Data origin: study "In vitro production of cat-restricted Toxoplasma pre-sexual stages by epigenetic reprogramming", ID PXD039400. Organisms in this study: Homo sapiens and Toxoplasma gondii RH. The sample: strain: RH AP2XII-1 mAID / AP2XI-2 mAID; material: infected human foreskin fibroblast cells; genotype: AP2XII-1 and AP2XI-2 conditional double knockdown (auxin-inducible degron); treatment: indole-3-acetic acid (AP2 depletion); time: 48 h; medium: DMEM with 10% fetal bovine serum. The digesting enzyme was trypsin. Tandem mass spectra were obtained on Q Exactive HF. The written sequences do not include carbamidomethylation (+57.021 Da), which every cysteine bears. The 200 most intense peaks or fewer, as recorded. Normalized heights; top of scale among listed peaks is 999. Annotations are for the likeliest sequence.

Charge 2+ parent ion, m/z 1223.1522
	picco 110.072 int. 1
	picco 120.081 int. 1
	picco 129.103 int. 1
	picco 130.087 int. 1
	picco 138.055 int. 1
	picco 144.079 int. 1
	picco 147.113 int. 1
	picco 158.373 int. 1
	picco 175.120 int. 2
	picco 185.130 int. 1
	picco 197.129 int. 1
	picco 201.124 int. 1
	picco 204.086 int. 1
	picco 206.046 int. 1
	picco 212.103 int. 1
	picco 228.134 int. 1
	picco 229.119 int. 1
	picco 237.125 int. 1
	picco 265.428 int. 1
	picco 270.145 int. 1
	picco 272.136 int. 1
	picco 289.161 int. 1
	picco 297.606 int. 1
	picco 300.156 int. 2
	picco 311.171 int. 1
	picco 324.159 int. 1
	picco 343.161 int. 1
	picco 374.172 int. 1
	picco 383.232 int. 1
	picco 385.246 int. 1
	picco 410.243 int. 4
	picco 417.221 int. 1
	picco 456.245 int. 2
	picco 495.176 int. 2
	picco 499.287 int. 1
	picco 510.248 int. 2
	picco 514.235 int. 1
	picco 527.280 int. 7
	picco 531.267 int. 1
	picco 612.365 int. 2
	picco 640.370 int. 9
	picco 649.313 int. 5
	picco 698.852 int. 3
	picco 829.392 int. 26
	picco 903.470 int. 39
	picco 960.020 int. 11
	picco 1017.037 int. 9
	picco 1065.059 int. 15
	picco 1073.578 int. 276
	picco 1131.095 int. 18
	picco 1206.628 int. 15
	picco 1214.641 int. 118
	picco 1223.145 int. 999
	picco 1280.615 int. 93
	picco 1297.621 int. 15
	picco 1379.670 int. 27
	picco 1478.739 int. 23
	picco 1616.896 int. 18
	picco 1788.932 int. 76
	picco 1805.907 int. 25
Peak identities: 175.120 y1; 289.161 y2; 417.221 y3; 531.267 y4; 829.392 y7; 1297.621 y12; 649.313 y12++; 698.852 y13++; 1805.907 y17; 903.470 y17++; 960.020 y18++; 1017.037 y19++; 1073.578 y20++; 1131.095 y21++; 185.130 b2; 300.156 b3; 527.280 b5; 640.370 b6; 1616.896 b16; 272.136 y2-NH3; 514.235 y4-NH3; 1280.615 y12-NH3; 1379.670 y13-NH3; 1478.739 y14-NH3; 1788.932 y17-NH3; 1065.059 y20-NH3++; 510.248 b5-NH3; 499.287 a5; 1214.641 p-NH3++; 1223.145 p++; 197.129 internal-VP; 201.124 internal-LD-CO; 212.103 internal-PN; 228.134 internal-IN; 229.119 internal-LD; 311.171 internal-PNV; 343.161 internal-DIN; 456.245 internal-LDIN
Sequences that fit:
1. ALDINLPNVVVPSAGRPSNNQNR: 0.90
PTMs: none; Calculated mass: 2444.2884 Da; Bond coverage: 12 of 22; From protein: 40S ribosomal protein S17, putative (BN1205_040350, A0A0F7UNF9); Neutral mass: 2444.290 Da